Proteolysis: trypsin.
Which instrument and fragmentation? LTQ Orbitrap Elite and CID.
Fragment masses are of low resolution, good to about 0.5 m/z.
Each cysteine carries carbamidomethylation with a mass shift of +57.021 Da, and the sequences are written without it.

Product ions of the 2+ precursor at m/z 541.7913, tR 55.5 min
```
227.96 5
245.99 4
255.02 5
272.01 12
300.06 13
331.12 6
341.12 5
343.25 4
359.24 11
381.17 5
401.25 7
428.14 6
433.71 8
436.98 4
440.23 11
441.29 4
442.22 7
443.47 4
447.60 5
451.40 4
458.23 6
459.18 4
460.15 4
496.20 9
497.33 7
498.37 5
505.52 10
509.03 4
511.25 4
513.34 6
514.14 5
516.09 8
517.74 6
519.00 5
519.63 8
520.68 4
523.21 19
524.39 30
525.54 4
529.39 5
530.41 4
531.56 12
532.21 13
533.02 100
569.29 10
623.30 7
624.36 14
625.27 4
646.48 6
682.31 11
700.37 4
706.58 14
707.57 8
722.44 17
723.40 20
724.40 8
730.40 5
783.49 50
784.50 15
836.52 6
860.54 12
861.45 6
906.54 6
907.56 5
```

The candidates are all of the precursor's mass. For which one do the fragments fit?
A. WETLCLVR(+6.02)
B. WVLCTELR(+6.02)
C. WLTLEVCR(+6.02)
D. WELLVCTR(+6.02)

C fits best.

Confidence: confident
Marked peaks: 300.06 b2+; 341.12 y2+; 401.25 b3+; 440.23 y3+; 441.29 y3+ M+1; 496.20 b4-H2O+; 533.02 p-H2O++; 569.29 y4+; 682.31 y5+; 783.49 y6+; 784.50 y6+ M+1